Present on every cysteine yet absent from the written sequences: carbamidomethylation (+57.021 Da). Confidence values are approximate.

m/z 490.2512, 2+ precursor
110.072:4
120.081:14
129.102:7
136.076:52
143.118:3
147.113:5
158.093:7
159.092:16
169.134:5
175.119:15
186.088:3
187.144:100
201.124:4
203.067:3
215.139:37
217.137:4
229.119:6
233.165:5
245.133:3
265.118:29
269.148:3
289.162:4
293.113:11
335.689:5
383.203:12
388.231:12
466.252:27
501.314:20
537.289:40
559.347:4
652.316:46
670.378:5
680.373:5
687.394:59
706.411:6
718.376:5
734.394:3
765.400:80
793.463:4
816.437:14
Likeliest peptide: YEWLVNR
Match probability: 99%
Not ruled out: -
Modifications: none | Calculated mass: 978.4923 Da | Precursor mass error: -4.6 ppm | Intensity explained: 36% | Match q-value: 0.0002 | Precursor neutral mass: 978.488 Da
Explained peaks: 136.076 is imm Y | 158.093 is y1-17 | 159.092 is imm W | 175.119 is y1 | 265.118 is a2 | 289.162 is y2 | 293.113 is b2 | 335.689 is y5-17^2+ | 388.231 is y3 | 501.314 is y4 | 687.394 is y5 | 816.437 is y6

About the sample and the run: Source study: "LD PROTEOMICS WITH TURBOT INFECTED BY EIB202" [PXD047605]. Origin (species): Scophthalmus maximus. Sample conditions: material: liver lipid droplets; time: 48 hours post-injection; treatment: PBS injection (control). The protein sample was treated with trypsin for digestion. Spectra were acquired by HCD fragmentation; the instrument was Q Exactive HF.